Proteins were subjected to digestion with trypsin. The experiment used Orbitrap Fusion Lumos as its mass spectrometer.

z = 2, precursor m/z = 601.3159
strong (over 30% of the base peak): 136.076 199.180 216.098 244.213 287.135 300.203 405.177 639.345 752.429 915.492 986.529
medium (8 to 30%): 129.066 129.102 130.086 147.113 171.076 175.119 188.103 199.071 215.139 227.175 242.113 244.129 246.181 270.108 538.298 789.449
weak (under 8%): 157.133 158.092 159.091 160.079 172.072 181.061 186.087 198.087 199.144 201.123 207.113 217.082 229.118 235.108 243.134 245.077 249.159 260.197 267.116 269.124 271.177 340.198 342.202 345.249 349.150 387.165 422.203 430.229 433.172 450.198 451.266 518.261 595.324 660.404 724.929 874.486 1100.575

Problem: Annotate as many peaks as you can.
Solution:
* 175.119 = y1
* 451.266 = y3
* 538.298 = y4
* 639.345 = y5
* 752.429 = y6
* 915.492 = y7
* 986.529 = y8
* 1100.575 = y9
* 216.098 = b2
* 287.135 = b3
* 450.198 = b4
* 158.092 = y1-17
* 271.177 = y2-17
* 198.087 = b2-18
* 199.071 = b2-17
* 269.124 = b3-18
* 270.108 = b3-17
* 433.172 = b4-17
* 188.103 = a2
* 422.203 = a4
* 186.087 = internal NA
* 207.113 = internal AY-28
* 215.139 = internal IT
* 235.108 = internal AY
* 349.150 = internal NAY
* 136.076 = imm Y

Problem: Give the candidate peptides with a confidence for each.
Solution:
  TNAYITSYLR	0.99

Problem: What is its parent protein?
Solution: EH-domain containing protein, putative (EHI_152680, C4LSV2), residues 304 to 313 (shared; other genes: 1).

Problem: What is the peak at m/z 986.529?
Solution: m/z 986.529 is y8: the last 8 residues (AYITSYLR), charge 1+.

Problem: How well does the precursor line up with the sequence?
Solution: The mass error is +2.8 ppm, as the calculated m/z is 601.3142.